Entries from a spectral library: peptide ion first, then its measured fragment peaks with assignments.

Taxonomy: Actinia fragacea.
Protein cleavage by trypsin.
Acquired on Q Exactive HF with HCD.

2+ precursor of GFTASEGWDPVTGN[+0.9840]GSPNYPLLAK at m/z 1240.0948
109.201 5
120.081 9 immonium F
129.103 12 y1-H2O
140.048 7
146.199 5
147.113 10 y1
158.410 5
183.171 5
199.072 5
204.087 7
211.145 9 internal PL
218.150 22 y2
246.666 6
274.104 6 internal SEG
288.135 21 b3-H2O
293.260 6
303.791 25
306.145 22 b3
312.155 9 internal DPV
324.228 7 internal PLL
331.235 19 y3
359.172 16 b4-H2O
375.166 9 internal PNY
377.181 6 b4
395.267 11 internal PLLA
428.191 6
436.221 7
446.204 6 b5-H2O
469.171 6
470.226 6 internal PVTGN[+0.9840]
471.860 7
486.201 7
541.371 88 y5
557.237 14
575.207 24
575.251 8 b6-H2O
614.264 10
632.269 16 b7-H2O
646.246 9
650.276 9 b7
704.433 15 y6
727.244 6
729.289 7
764.895 8 y15++
808.361 7 a8
818.345 10 b8-H2O
836.356 13 b8
841.239 7
915.532 60 y8
933.374 8 b9-H2O
951.380 18 b9
988.432 11
1002.561 14 y9
1041.564 6 y10-H2O
1059.584 49 y10
1147.499 13 b11
1174.612 28 y11
1197.659 7
1223.625 11
1231.637 42 y12
1245.522 6
1332.678 52 y13
1497.713 7
1511.777 12 y15-NH3
1528.803 100 y15
1610.712 6
1626.803 7 y16-NH3
1643.833 29 y16
1886.901 11
2051.916 7
2133.360 6
2416.321 10
Confidence in the match: 99%

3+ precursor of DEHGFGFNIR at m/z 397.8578
101.071 3
102.055 1 immonium E
103.055 3
110.072 13 immonium H
112.087 1 immonium R-NH3
115.087 1
120.081 100 immonium F
129.103 7
130.066 1
130.087 3
132.081 1
136.076 10
143.118 2
147.113 4
157.134 2
158.093 4 y1-NH3
165.103 3
166.087 2
173.129 3
175.119 20 y1
177.103 7 internal GF-CO
183.113 2
183.150 1
184.601 2
185.129 4
185.165 5
187.108 2
187.145 1
191.118 6
195.088 3 internal HG
197.129 3
199.181 3
200.140 3 internal NI-CO
201.124 2
205.098 1 internal GF
207.113 2
211.153 3
213.160 3
215.140 1
219.114 2
223.156 2
227.176 2
228.135 2 internal NI
235.108 2
237.124 5
240.604 2
249.099 2 internal EH-H2O
249.638 1
251.151 5
257.109 1
260.197 1
262.119 1 internal FN
266.648 2 y4-NH3++
267.109 3 internal EH
270.108 1
270.615 1
271.177 2 y2-NH3
276.135 2
279.620 7
281.162 1
288.203 12 y2
298.188 2
299.126 1
306.120 2
330.643 4
352.124 1
364.126 3 b3-H2O
368.193 3
373.153 1
381.663 1
382.136 5 b3
385.220 12 y3-NH3
402.216 1
402.246 33 y3
405.227 2
413.215 7
439.157 6 b4
498.267 2
518.313 5
532.288 2 y4-NH3
541.204 3
549.315 6 y4
556.215 2
558.232 4 a5
569.304 5
575.367 2
579.320 2
586.227 3 b5
586.356 1
589.309 1 y5-NH3
606.337 5 y5
615.251 2 a6
620.389 2
625.237 2 b6-H2O
629.346 2
643.247 10 b6
683.409 2
707.423 3
762.324 1 a7
790.316 1 b7
Confidence in the match: 99%